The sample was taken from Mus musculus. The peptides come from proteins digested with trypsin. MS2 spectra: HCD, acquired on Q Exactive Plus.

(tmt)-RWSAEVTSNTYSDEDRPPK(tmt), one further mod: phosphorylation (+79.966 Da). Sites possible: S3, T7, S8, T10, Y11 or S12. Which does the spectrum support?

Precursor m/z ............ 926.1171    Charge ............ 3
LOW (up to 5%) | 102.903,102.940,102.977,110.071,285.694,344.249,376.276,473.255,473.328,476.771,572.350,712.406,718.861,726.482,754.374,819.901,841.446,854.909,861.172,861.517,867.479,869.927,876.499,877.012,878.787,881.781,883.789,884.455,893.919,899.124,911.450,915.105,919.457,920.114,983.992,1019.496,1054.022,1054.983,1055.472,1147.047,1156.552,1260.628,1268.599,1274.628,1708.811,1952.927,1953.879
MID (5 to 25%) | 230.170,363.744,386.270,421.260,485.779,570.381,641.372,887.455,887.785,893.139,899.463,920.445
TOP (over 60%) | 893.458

The modification lies on S3, hence (tmt)-RWS(ph)AEVTSNTYSDEDRPPK(tmt). Judged by y13(2+) at 869.927, y14(2+) at 919.457 and y16(2+) at 1019.496, the fit is to S3 and not to T7. Placement on S3 fits y13(2+) at 869.927, y14(2+) at 919.457 and y16(2+) at 1019.496; placement on S8 does not. There is a fit between y13(2+) at 869.927, y14(2+) at 919.457 and y16(2+) at 1019.496 and S3, and none between y13(2+) at 869.927, y14(2+) at 919.457 and y16(2+) at 1019.496 and T10.

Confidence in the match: firm
Annotation: tag ion = 230.170; y3(2+) = 285.694; y4(2+) = 363.744; y1 = 376.276; b1 = 386.270; y5(2+) = 421.260; y2 = 473.328; y6-H2O(2+) = 476.771; y6(2+) = 485.779; y3 = 570.381; b2 = 572.350; b3-H3PO4 = 641.372; b4-H3PO4 = 712.406; y10(2+) = 718.861; y4 = 726.482; b5-H3PO4 = 841.446; b13-H3PO4(2+) = 854.909; y13(2+) = 869.927; precursor-H3PO4(3+) = 893.458; y14(2+) = 919.457; precursor-H2O(3+) = 920.114; precursor-NH3(3+) = 920.445; y16(2+) = 1019.496; y18-H3PO4(2+) = 1147.047; b13-H3PO4 = 1708.811